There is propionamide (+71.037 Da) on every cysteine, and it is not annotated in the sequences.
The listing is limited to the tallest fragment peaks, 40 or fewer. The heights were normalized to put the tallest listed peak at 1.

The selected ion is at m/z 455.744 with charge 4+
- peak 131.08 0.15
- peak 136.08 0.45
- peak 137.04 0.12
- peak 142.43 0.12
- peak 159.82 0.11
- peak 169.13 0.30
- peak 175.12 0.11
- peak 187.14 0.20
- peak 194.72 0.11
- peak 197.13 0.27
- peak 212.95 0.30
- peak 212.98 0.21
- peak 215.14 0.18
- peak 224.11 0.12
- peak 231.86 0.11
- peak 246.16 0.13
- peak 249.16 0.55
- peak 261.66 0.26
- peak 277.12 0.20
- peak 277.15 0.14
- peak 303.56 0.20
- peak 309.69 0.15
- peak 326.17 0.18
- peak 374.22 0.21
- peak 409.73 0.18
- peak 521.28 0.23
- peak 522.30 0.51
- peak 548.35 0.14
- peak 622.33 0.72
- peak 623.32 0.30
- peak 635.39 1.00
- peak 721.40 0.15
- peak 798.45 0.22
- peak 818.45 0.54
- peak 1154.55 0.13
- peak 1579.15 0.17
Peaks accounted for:
131.08 → a2
175.12 → y1
246.16 → y2
374.22 → y3
409.73 → y7 2+
521.28 → y4
622.33 → y5
721.40 → y6
818.45 → y7
Likeliest peptide: SATQSAEITIPVTFQAR (0.90)
Modifications: none
Formula: C79H130N22O27
Matched intensity: 26%
Cleavages seen: 7 of 16
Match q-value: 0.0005
Taxon: Bos taurus
Observed mass: 1818.947 Da

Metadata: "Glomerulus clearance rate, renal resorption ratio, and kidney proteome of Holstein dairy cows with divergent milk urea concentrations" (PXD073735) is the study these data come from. Taxonomy: Bos taurus. Experimental condition: strain: German Holstein; material: kidney cortex and medulla; medium: total mixed ration, 15% crude protein. The protease here was trypsin. Spectra from Q Exactive HF.